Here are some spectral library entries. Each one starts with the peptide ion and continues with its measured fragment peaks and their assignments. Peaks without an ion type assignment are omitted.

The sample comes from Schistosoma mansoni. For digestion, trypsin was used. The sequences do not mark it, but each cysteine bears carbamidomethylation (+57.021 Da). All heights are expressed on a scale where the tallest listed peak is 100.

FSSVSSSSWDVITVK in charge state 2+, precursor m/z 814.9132
(120.08 : 100) "imm F"
(129.10 : 18) "y1-H2O"
(130.09 : 11) "y1-NH3"
(147.11 : 22) "y1"
(159.09 : 13) "imm W"
(159.11 : 30) "int. SV-CO"
(187.11 : 17) "int. SV"
(207.11 : 23) "a2"
(217.10 : 29) "b2-H2O"
(235.11 : 18) "b2"
(246.18 : 10) "y2"
(256.13 : 12) "int. SSV-H2O"
(274.14 : 7) "int. SSV"
(304.13 : 75) "b3-H2O"
(322.14 : 7) "b3"
(347.23 : 31) "y3"
(389.15 : 7) "int. SWD"
(460.31 : 21) "y4"
(559.38 : 16) "y5"
(674.41 : 13) "y6"
(860.49 : 9) "y7"
(947.52 : 8) "y8"
(1034.55 : 21) "y9"
(1121.58 : 30) "y10"
(1208.61 : 80) "y11"
Estimated probability: 99%

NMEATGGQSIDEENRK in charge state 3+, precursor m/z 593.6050
(159.08 : 7) "int. TG"
(173.09 : 7) "int. AT"
(183.08 : 6) "int. EA-H2O"
(186.09 : 6) "int. GQ"
(201.09 : 5) "int. EA"
(218.10 : 42) "a2"
(229.06 : 15) "b2-NH3"
(246.09 : 25) "b2"
(344.16 : 7) "int. TGGQ"
(375.13 : 15) "b3"
(417.26 : 18) "y3"
(546.30 : 18) "y4"
(658.32 : 6) "y5-NH3"
(675.34 : 42) "y5"
(702.84 : 8) "y13 2+"
(772.36 : 7) "y6-H2O"
(773.35 : 9) "y6-NH3"
(790.37 : 100) "y6"
(903.45 : 37) "y7"
(972.47 : 11) "y8-H2O"
(990.49 : 92) "y8"
(1175.57 : 17) "y10"
(1232.58 : 34) "y11"
(1333.63 : 31) "y12"
Estimated probability: 99%

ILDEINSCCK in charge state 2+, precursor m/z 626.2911
(102.06 : 4) "imm E"
(129.10 : 17) "y1-H2O"
(130.09 : 7) "y1-NH3"
(133.04 : 4) "imm C(cam)"
(147.11 : 11) "y1"
(199.18 : 66) "a2"
(227.18 : 11) "b2"
(245.08 : 10) "int. DE"
(307.14 : 14) "y2"
(342.20 : 8) "b3"
(358.16 : 13) "int. LDE"
(467.17 : 17) "y3"
(554.21 : 21) "y4"
(651.22 : 6) "y5-NH3"
(668.25 : 50) "y5"
(781.33 : 23) "y6"
(910.38 : 14) "y7"
(1025.40 : 100) "y8"
(1138.49 : 23) "y9"
Estimated probability: 99%

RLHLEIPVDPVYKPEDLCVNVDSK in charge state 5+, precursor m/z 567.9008
(197.13 : 13) "int. PV"
(214.12 : 9) "int. VN"
(234.14 : 29) "y2"
(251.15 : 5) "int. LH"
(292.17 : 8) "int. YK"
(312.16 : 42) "int. PVD"
(325.19 : 5) "b5 2+"
(329.15 : 4) "int. NVD"
(342.13 : 12) "int. PED"
(349.17 : 17) "y3"
(407.25 : 7) "b3"
(448.24 : 9) "y4"
(455.21 : 6) "int. PEDL"
(562.28 : 38) "y5"
(649.38 : 55) "b5"
(661.35 : 31) "y6"
(734.47 : 18) "a6"
(762.46 : 100) "b6"
(821.38 : 14) "y7"
(958.58 : 8) "b8"
(1073.61 : 57) "b9"
(1275.58 : 15) "y11"
Estimated probability: 99%

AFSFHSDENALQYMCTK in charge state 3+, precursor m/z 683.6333
(147.11 : 14) "y1"
(191.12 : 30) "a2"
(219.11 : 14) "b2"
(242.15 : 8) "int. LQ"
(248.16 : 17) "y2"
(262.09 : 4) "int. CT"
(372.17 : 8) "int. SFH"
(408.19 : 51) "y3"
(423.17 : 4) "int. QYM"
(455.14 : 5) "int. YMC"
(539.23 : 54) "y4"
(590.27 : 12) "b5"
(702.29 : 92) "y5"
(792.33 : 20) "b7"
(812.34 : 16) "y6-H2O"
(813.33 : 89) "y6-NH3"
(830.35 : 57) "y6"
(921.37 : 21) "b8"
(943.44 : 20) "y7"
(1035.41 : 70) "b9"
(1078.46 : 10) "a10"
(1089.43 : 9) "b10-NH3"
(1106.45 : 100) "b10"
Estimated probability: 99%